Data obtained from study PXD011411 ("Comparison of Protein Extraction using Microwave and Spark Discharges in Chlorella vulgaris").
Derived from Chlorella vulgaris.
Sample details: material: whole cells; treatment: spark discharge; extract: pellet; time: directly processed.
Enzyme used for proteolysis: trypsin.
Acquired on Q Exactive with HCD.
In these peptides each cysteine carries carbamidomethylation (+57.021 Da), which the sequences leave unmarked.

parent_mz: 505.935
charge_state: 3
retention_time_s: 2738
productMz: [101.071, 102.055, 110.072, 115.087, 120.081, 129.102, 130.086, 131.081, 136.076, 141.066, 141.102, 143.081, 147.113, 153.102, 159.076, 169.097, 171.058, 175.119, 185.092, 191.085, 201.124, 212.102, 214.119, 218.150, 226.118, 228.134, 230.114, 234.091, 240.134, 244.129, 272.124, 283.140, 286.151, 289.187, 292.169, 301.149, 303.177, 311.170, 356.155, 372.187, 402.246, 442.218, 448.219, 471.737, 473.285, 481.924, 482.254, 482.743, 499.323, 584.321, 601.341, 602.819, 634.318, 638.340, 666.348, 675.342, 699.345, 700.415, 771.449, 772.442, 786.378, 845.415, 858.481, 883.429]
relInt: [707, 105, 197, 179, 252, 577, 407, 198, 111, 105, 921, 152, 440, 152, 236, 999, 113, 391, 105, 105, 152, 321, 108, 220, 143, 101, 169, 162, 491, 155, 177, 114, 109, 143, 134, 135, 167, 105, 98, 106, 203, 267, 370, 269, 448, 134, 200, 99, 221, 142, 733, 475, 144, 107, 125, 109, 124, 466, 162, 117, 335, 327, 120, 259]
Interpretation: ASAAAATNSAVQAVQR 0.99
Modified residues: none | Elemental formula: C61H106N22O23 | Calculated mass: 1514.7801 Da | Backbone bonds with an ion: 13 of 15 | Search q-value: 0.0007 | Organism: Chlorella vulgaris | Observed mass: 1514.783 Da
Fragment assignments: 101.07 is imm. Q, 131.08 is a2, 141.07 is b2-H2O, 159.08 is b2, 175.12 is y1, 212.10 is b3-H2O, 214.12 is int. AAA, 226.12 is int. AAT-H2O, 230.11 is b3, 244.13 is int. AAT, 283.14 is b4-H2O, 286.15 is y2-NH3, 301.15 is b4, 303.18 is y2, 372.19 is b5, 402.25 is y3, 473.29 is y4, 482.25 is y15^3, 584.32 is y5-NH3, 601.34 is y5, 700.42 is y6, 771.45 is y7, 858.48 is y8